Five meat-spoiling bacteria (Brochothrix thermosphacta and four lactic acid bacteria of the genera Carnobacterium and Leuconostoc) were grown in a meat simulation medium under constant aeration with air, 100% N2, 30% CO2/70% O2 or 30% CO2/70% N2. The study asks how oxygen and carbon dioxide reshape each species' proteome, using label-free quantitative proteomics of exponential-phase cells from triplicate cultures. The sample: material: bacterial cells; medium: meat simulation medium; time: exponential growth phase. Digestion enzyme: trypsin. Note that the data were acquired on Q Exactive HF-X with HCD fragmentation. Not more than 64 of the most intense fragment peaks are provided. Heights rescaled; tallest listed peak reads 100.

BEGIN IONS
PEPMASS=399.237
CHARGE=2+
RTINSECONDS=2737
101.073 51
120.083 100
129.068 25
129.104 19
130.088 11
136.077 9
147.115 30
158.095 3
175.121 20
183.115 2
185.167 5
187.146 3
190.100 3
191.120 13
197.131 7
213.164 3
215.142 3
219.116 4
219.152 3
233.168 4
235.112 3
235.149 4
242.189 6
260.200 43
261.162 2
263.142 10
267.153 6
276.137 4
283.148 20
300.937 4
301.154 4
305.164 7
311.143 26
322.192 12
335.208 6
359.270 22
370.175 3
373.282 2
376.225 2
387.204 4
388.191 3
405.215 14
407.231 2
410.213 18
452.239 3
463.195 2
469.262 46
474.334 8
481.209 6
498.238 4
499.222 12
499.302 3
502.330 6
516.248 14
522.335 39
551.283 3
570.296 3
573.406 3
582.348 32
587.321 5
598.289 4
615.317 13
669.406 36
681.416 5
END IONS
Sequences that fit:
1. GAFYVLK: 0.99
Mods: none | Calculated monoisotopic mass: 796.4483 Da | Backbone bonds with an ion: 5 of 6 | Protein's organism: Leuconostoc gelidum | Order not fixed by the main ion series: G1-A2
Assignments:
mz,ion
147.115,y1+
260.200,y2+
359.270,y3+
522.335,y4+
669.406,y5+
335.208,y5++
129.068,b2+
276.137,b3+
129.104,y1-H2O+
130.088,y1-NH3+
242.189,y2-H2O+
101.073,a2+
185.167,internal-VL-CO
191.120,internal-AF-CO
213.164,internal-VL
219.116,internal-AF
235.149,internal-YV-CO
263.142,internal-YV
283.148,internal-FY-CO
311.143,internal-FY
410.213,internal-FYV
120.083,Imm-F
136.077,Imm-Y
Probably co-isolated: KGDSQVLFFR [z=3] - y1+ 175.121, b3+ 301.154, y2+ 322.192, y3+ 469.262, b5+ 516.248, y4+ 582.348, b6+ 615.317, y5+ 681.416